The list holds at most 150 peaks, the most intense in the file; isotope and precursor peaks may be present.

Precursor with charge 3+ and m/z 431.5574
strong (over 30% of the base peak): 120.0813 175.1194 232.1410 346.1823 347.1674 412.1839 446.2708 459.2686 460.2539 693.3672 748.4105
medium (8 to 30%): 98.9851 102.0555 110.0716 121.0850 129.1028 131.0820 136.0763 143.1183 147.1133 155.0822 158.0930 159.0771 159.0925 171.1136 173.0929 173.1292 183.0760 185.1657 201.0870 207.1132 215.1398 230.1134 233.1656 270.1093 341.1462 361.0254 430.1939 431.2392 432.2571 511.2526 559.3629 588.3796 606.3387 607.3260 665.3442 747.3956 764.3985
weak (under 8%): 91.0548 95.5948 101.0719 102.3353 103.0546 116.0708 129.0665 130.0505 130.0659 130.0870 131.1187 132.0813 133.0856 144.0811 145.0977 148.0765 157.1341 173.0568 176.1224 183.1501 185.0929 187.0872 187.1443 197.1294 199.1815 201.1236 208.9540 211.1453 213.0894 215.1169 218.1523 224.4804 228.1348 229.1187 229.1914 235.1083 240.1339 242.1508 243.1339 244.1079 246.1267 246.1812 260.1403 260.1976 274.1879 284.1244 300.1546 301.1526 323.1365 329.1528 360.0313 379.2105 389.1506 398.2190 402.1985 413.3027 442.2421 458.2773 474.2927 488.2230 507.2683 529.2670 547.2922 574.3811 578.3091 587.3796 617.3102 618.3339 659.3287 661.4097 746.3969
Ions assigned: 175.1194: y1, 232.1410: y2, 346.1823: y3, 459.2686: y4, 606.3387: y5, 693.3672: y6, 764.3985: y7, 201.0870: b2, 529.2670: b6, 158.0930: y1-17, 215.1169: y2-17, 329.1528: y3-17, 442.2421: y4-17, 746.3969: y7-18, 183.0760: b2-18, 270.1093: b3-18, 341.1462: b4-18, 412.1839: b5-18, 511.2526: b6-18, 102.0555: a1, 173.0929: a2, 131.0820: internal AS-28, 143.1183: internal AV-28, 159.0771: internal AS, 171.1136: internal AV, 207.1132: internal SF-28, 228.1348: internal IN, 230.1134: internal ASA, 235.1083: internal SF, 242.1508: internal AAV, 301.1526: internal ASAA, 120.0813: immonium F, 121.0850: immonium F 13C, 176.1224: y1 13C
Putative peptide: EASAAVASFINGR [secure]
PTMs: none | Formula: C55H89N17O19 | Calculated mass: 1291.6521 Da | Intensity explained: 51% | Source protein: Elongation factor 3 (SMACR_03040, A0A8S8ZNZ7) | Location: 31-43 | Species: Sordaria macrospora | Measured neutral mass: 1291.650 Da | Order not fixed by the main ion series: E1-A2, S3-V6

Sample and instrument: organism=Sordaria macrospora. Conditions of this sample: material: mycelium; medium: biomalt maize medium (BMM), liquid; time: 3 days growth; extract: anti-TagRFP-T pulldown, in-gel tryptic digest. The proteins had been digested by trypsin. Recorded on Q Exactive HF. Fragment peaks have been charge-reduced to 1+ wherever their charge could be determined.